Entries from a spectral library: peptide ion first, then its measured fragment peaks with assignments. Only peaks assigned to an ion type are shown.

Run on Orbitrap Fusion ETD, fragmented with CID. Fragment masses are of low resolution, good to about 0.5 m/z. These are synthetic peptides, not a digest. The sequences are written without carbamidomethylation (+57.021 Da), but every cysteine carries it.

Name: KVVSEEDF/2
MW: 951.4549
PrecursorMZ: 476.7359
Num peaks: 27
166.05 33 y(1)
281.14 28 y(2)
309.25 6 b(3)-H2O
327.24 75 b(3)
392.19 12 y(3)-H2O
410.19 19 y(3)
411.26 5 y(3) iso1
414.31 11 b(4)
415.44 3 b(4) iso1
467.62 73 p-H2O^2
539.22 8 y(4)
540.38 3 y(4) iso1
543.36 30 b(5)
544.34 10 b(5) iso1
608.23 10 y(5)-H2O
609.36 4 y(5)-H2O iso1
626.25 82 y(5)
627.25 20 y(5) iso1
672.38 41 b(6)
673.40 15 b(6) iso1
707.35 19 y(6)-H2O
708.32 11 y(6)-H2O iso1
725.34 15 y(6)
726.37 5 y(6) iso1
769.40 3 b(7)-H2O
787.46 100 b(7)
788.46 34 b(7) iso1
Conf.: firm, 99%

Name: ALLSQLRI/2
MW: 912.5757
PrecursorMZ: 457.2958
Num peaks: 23
157.12 20 a(2)
185.16 36 b(2)
288.24 13 y(2)
298.21 24 b(3)
365.39 60 y(6)^2
367.26 5 b(4)-H2O
385.26 12 b(4)
391.90 91 b(7)^2
401.34 32 y(3)
402.27 7 y(3) iso1
448.17 100 p-H2O^2
495.34 4 b(5)-H2O
513.33 15 b(5)
514.33 5 b(5) iso1
529.39 14 y(4)
616.43 67 y(5)
617.42 23 y(5) iso1
626.39 10 b(6)
627.46 4 b(6) iso1
729.51 87 y(6)
730.48 34 y(6) iso1
782.50 39 b(7)
783.53 16 b(7) iso1
Conf.: firm, 99%